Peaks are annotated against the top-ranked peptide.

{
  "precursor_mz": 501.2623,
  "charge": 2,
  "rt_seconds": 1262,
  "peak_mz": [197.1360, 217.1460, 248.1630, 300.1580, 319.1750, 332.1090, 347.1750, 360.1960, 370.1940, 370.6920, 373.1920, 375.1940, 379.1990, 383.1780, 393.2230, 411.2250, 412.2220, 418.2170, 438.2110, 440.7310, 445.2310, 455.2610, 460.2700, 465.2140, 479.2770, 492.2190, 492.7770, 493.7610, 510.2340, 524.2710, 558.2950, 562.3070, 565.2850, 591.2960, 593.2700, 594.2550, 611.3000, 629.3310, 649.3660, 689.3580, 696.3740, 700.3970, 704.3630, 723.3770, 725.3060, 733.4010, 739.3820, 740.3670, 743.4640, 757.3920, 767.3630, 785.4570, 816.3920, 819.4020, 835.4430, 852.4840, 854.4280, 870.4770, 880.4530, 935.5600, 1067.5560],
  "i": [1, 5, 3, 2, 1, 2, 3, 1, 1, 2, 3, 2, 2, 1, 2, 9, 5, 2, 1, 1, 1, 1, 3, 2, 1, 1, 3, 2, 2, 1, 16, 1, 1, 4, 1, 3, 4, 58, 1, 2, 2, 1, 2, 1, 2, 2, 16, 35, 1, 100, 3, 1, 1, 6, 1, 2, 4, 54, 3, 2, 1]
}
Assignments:
y2: 248.1630
int. QAF: 347.1750
y6-H2O++: 370.1940
b3: 373.1920
y6++: 379.1990
y3: 411.2250
int. QAFY: 510.2340
y4: 558.2950
b5: 591.2960
y5: 629.3310
y6-H2O: 739.3820
y6-NH3: 740.3670
y6: 757.3920
y7: 870.4770
Interpretation: MLQAFYTK
Posterior probability: 0.99
PTMs: none
Elemental formula: C47H72N10O12S
Theoretical neutral mass: 1000.5052 Da
Precursor error: +4.8 ppm
Intensity explained: 77%
Bonds covered: 6 of 7
Organism: Phytophthora nicotianae
Precursor neutral mass: 1000.510 Da

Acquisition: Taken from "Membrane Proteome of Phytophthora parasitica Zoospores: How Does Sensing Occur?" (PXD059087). Species: Phytophthora nicotianae. Sample conditions: material: zoospore flagella membrane fraction; time: zoospore stage; medium: V8 liquid medium, then 2% water agar for 7 days, zoospores released in water; extract: membrane-enriched (Mem-PER), SDS-PAGE gel band in-gel tryptic digest. Digestion: trypsin. The data come from timsTOF Pro.